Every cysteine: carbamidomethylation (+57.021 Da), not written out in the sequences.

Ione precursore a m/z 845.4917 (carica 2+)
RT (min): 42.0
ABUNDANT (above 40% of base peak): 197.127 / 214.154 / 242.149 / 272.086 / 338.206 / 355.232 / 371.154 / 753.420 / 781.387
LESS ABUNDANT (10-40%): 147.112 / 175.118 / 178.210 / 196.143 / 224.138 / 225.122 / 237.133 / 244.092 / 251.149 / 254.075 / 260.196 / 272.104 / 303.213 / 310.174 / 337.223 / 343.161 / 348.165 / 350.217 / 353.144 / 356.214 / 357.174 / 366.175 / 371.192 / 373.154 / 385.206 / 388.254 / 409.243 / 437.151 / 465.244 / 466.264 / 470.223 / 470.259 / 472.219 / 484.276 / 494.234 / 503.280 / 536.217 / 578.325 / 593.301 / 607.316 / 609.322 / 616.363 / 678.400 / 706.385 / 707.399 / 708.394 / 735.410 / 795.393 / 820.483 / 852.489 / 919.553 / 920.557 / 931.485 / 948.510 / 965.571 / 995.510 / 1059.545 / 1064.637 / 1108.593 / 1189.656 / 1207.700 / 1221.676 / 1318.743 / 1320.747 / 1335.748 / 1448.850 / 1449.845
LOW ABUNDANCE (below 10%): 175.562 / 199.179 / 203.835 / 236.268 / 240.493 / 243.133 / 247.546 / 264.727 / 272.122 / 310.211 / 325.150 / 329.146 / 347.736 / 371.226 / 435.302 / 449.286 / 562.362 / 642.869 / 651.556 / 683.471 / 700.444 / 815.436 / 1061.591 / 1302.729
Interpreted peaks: 147.112 (y1), 214.154 (a2), 224.138 (b2-H2O), 225.122 (b2-NH3), 237.133 (int. VH), 242.149 (b2), 243.133 (int. E(me)V), 244.092 (int. DQ), 251.149 (int. HL), 260.196 (y2), 272.122 (int. QE(me)), 337.223 (b3-H2O), 338.206 (b3-NH3), 350.217 (int. LVH), 355.232 (b3), 356.214 (int. E(me)VL), 357.174 (int. LDQ), 366.175 (int. HLD), 371.192 (int. QE(me)V), 371.226 (y3-NH3), 385.206 (int. LQE(me)), 388.254 (y3), 449.286 (int. VLVH), 465.244 (int. VHLD), 466.264 (b4-NH3), 470.259 (int. LDQL), 484.276 (int. LQE(me)V), 494.234 (int. HLDQ), 503.280 (y4), 609.322 (b5-NH3), 616.363 (y5), 642.869 (b11-H2O^2+), 707.399 (b6-H2O), 708.394 (b6-NH3), 735.410 (y6-H2O), 753.420 (y6), 820.483 (b7-H2O), 852.489 (y7), 919.553 (b8-H2O), 965.571 (y8), 1064.637 (y9), 1207.700 (y10), 1302.729 (b11), 1318.743 (y11-NH3), 1335.748 (y11), 1448.850 (y12), 1449.845 (y12 iso1)
Candidate peptides:
- QLLQE(me)VLVHLDQLK - 90%
Monoisotopic mass: 1688.9825 Da | Precursor error: -8.1 ppm | Share of listed intensity explained: 55% | Bonds covered: 12 of 13 | Protein: Aromatic amino acid hydroxylase (Fjoh_1902, A5FIM7) | Location: 549-562 | Protein's organism: Flavobacterium johnsoniae | Neutral mass: 1688.969 Da

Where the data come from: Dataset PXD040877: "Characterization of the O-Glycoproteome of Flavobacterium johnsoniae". Origin (species): Flavobacterium johnsoniae UW101. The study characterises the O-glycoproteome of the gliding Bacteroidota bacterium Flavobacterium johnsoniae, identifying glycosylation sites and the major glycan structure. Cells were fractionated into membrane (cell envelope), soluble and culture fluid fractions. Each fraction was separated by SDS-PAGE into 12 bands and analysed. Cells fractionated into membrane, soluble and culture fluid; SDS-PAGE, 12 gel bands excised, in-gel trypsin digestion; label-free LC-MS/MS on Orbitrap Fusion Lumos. Experimental condition: strain: UW101; material: soluble fraction; extract: SDS-PAGE gel bands, trypsin digest. The proteins had been digested by trypsin. Acquisition was done on Orbitrap Fusion Lumos.